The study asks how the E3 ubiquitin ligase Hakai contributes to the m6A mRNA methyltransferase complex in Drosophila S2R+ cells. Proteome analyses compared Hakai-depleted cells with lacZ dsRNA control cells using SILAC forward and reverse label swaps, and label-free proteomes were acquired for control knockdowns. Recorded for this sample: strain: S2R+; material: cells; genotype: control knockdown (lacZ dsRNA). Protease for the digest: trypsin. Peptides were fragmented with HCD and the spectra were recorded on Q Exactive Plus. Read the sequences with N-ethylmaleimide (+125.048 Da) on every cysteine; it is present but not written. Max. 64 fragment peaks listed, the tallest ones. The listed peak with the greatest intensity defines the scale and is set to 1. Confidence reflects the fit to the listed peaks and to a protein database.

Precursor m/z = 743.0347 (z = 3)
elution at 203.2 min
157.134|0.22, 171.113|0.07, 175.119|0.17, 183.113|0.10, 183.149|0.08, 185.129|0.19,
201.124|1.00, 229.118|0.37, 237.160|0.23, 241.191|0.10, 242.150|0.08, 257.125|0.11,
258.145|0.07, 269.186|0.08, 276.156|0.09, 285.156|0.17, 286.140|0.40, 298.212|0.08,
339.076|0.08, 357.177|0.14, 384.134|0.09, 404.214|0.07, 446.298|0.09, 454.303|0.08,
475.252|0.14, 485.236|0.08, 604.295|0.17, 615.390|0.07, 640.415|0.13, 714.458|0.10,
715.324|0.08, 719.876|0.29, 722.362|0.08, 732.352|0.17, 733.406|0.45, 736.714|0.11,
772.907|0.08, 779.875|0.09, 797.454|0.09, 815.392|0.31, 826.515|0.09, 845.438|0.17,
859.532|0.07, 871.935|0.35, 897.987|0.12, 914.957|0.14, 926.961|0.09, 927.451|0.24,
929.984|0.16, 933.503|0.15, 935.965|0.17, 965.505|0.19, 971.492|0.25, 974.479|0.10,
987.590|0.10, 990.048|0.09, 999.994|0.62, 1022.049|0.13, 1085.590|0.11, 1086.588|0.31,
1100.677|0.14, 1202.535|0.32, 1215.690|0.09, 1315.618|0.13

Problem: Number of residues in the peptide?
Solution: Length: 19 residues.

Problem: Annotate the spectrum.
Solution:
| m/z | ion |
|---|---|
| 276.16 | y2 |
| 404.21 | y3 |
| 475.25 | y4 |
| 604.30 | y5 |
| 732.35 | y6 |
| 845.44 | y7 |
| 974.48 | y8 |
| 1202.54 | y9 |
| 1315.62 | y10 |
| 722.36 | y11++ |
| 779.88 | y12++ |
| 815.39 | y13++ |
| 871.94 | y14++ |
| 935.97 | y15++ |
| 971.49 | y16++ |
| 999.99 | y17++ |
| 229.12 | b2 |
| 286.14 | b3 |
| 357.18 | b4 |
| 485.24 | b5 |
| 715.32 | y6-NH3 |
| 926.96 | y15-H2O++ |
| 927.45 | y15-NH3++ |
| 201.12 | a2 |
| 258.15 | a3 |
| 157.13 | int LA-CO |
| 171.11 | int LG |
| 185.13 | int LA |
| 242.15 | int QL |
| 257.13 | int GAQ |

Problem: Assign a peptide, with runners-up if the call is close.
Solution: DLGAQLADKICELQEAQEK (prob. 0.99)

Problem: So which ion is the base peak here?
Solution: m/z 201.124 is assigned as a2, that is, the first 2 residues (DL), charge 1+, minus CO.

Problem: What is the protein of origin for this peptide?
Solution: Centrosomin (cnn, P54623), residues 466 to 484.

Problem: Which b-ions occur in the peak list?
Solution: b2, b3, b4 and b5.

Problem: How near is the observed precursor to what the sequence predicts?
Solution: -0.7 ppm, based on a calculated m/z of 743.0352.